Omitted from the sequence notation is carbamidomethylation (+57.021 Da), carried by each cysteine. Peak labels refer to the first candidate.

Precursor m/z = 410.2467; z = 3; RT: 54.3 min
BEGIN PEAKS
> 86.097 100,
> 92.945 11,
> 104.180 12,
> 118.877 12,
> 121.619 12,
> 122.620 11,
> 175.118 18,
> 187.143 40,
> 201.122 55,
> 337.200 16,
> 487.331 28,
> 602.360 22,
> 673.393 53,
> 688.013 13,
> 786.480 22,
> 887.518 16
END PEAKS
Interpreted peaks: 175.118 = y1 +R | 487.331 = y4 +ALK | 602.360 = y5 +D | 673.393 = y6 +A | 337.200 = y6++ | 786.480 = y7 +I | 887.518 = y8 +T | 201.122 = a2 | 86.097 = immonium L/I
Likeliest peptide: IDITIADALKR
Confidence: 0.99
PTMs: none | Formula: C54H97N15O17 | Bond coverage: 6 of 10 | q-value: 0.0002 | Source protein: Probable threonine--tRNA ligase, cytoplasmic (ASPBRDRAFT_171794, A0A1L9USN9) | Residues: 522-532 | Organism: Aspergillus brasiliensis | Observed mass: 1227.718 Da | Residues whose order the peaks leave open: I1-I3, A8-K10

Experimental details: The sample comes from Aspergillus brasiliensis CBS 101740. The sample: strain: CBS 101740; material: conidia; treatment: pulsed light; dose: 1.24 J/cm2. Proteins were digested with trypsin. Run on Q Exactive HF.